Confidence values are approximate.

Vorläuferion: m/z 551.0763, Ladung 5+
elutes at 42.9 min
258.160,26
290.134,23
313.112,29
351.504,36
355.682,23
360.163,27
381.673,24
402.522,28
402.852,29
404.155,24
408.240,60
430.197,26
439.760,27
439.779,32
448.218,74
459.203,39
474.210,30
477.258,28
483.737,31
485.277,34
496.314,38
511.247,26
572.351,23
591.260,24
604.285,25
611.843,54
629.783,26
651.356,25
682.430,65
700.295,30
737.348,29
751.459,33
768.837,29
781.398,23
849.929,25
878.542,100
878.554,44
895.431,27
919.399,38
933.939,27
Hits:
- KGEHDAVSAASC(cam)TTNC(cam)LAPVVSVLHK (confidence 90%)
PTMs: carbamidomethylation on C12 and carbamidomethylation on C16
Theoretical neutral mass: 2750.3480 Da
Explained intensity: 39%
Ion assignments:
258.160,26 unknown
290.134,23 unknown
313.112,29 unknown
351.504,36 unknown
355.682,23 unknown
360.163,27 unknown
381.673,24 unknown
402.522,28 unknown
402.852,29 unknown
404.155,24 unknown
408.240,60 y11(3+)
430.197,26 unknown
439.760,27 unknown
439.779,32 y8(2+)
448.218,74 b9(2+)
459.203,39 int. NC(cam)LA
474.210,30 unknown
477.258,28 unknown
483.737,31 b10(2+)
485.277,34 unknown
496.314,38 unknown
511.247,26 unknown
572.351,23 unknown
591.260,24 unknown
604.285,25 unknown
611.843,54 y11(2+)
629.783,26 unknown
651.356,25 unknown
682.430,65 y6
700.295,30 unknown
737.348,29 b7
751.459,33 unknown
768.837,29 unknown
781.398,23 unknown
849.929,25 y15(2+)
878.542,100 y8
878.554,44 unknown
895.431,27 b9
919.399,38 unknown
933.939,27 unknown

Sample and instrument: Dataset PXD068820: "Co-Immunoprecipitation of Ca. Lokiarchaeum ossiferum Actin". The sample originates from Candidatus Lokiarchaeum ossiferum. Experimental condition: material: formaldehyde-crosslinked cell lysate; treatment: IgG beads (control); extract: immunoprecipitation, on-bead digest. Digest: trypsin. Spectra were acquired on timsTOF HT.